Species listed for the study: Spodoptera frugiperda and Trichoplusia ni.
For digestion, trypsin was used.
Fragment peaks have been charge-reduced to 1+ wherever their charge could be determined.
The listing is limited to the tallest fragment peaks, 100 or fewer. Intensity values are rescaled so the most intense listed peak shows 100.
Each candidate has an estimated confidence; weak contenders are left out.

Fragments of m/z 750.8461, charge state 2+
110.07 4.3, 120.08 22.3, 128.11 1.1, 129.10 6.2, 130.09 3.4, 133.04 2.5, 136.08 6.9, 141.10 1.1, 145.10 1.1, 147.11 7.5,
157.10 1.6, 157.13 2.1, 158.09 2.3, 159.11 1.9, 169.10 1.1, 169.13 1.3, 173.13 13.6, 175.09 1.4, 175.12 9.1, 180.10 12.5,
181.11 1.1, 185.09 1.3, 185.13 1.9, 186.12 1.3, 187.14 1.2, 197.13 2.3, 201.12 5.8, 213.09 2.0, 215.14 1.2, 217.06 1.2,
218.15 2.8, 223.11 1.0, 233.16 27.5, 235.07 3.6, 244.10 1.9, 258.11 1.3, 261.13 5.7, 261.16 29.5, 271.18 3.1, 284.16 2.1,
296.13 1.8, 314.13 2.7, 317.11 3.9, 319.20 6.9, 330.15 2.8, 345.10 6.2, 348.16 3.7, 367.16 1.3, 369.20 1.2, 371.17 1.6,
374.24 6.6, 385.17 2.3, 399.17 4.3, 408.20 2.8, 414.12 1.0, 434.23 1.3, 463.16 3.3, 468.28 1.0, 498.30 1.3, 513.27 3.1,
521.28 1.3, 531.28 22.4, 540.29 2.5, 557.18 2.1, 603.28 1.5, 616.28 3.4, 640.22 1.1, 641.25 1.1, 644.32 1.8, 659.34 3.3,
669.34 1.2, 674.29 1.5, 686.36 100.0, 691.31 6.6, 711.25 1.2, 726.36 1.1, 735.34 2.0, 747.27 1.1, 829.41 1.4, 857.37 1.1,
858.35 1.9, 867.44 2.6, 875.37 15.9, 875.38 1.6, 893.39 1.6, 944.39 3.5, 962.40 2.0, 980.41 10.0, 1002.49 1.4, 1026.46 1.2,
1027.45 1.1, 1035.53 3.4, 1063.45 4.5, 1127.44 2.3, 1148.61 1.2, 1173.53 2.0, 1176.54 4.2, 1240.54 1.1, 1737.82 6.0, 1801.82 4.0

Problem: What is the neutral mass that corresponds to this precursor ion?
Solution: 1499.678 Da, i.e. (m/z − 1.00728) × 2.

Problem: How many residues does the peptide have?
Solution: 12 amino acid residues.

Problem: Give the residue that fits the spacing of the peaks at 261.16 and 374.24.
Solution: It works out to 113.08, which fits leucine or isoleucine (L/I) (residue mass 113.08).

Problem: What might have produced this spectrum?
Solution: LFLM(+15.99)SW(+15.99)C(+57.02)PDTAK - 0.90

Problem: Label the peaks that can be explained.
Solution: {"y1": 147.11, "y2": 218.15, "y3": 319.20, "y4": 434.23, "y5": 531.28, "y6": 691.31, "y7": 893.39, "y8": 980.41, "y9": 1127.44, "y10": 1240.54, "b2": 261.16, "b3": 374.24, "b4": 521.28, "y1-H2O": 129.10, "y1-NH3": 130.09, "y2-NH3": 201.12, "y5-H2O": 513.27, "y6-NH3": 674.29, "y7-H2O": 875.37, "y8-H2O": 962.40, "y9-CH4SO": 1063.45, "y10-CH4SO": 1176.54, "a2": 233.16, "internal PDT-H2O": 296.13, "internal PDT": 314.13, "internal LM(+15.99)S-H2O": 330.15, "internal LM(+15.99)S": 348.16, "internal PDTA": 385.17, "internal FLM(+15.99)": 408.20, "imm(F)": 120.08, "imm(C(cam))": 133.04}

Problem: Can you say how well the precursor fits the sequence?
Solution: Calc. m/z 750.8467, error -0.8 ppm.

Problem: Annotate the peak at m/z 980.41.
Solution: The ion at m/z 980.41 is y8, corresponding to the last 8 residues (SWCPDTAK), charge 1+.